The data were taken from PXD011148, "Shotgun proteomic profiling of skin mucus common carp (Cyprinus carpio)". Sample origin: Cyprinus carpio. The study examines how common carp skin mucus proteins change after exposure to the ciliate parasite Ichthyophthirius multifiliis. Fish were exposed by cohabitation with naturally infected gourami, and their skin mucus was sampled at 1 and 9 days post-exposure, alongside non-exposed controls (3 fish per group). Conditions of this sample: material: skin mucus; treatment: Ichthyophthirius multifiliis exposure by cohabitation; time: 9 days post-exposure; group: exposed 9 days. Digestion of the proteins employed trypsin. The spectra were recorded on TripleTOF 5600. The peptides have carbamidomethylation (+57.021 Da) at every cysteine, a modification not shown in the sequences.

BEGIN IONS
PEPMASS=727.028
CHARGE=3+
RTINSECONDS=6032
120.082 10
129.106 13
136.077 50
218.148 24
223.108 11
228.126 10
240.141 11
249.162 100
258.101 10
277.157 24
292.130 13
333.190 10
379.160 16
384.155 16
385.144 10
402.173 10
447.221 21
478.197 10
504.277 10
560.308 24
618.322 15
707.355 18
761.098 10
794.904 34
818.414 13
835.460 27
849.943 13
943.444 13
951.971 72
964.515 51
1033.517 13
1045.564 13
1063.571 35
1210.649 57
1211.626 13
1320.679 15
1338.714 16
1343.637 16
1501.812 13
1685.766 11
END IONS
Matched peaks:
218.148,y2 +AK
447.221,y4 +ND
560.308,y5 +L
835.460,y7 +KF
964.515,y8 +E
1063.571,y9 +V
1210.649,y10 +F
1338.714,y11 +Q
794.904,y13++ +SY
951.971,y16++ +GEQ
1033.517,y17++ +Y
277.157,b2 +LY
1045.564,y9-H2O
1320.679,y11-H2O
849.943,y14-H2O++
943.444,y16-NH3++
249.162,a2
292.130,int YQ
478.197,int YGEQ
120.082,immonium F
136.077,immonium Y
Top candidate: LYGEQSYQFVEKFLNDAK
P(correct): 99%
Neutral mass: 2178.062 Da; Order not fixed by the main ion series: G3-Q5, S6-Y7, K12-F13, N15-D16, A17-K18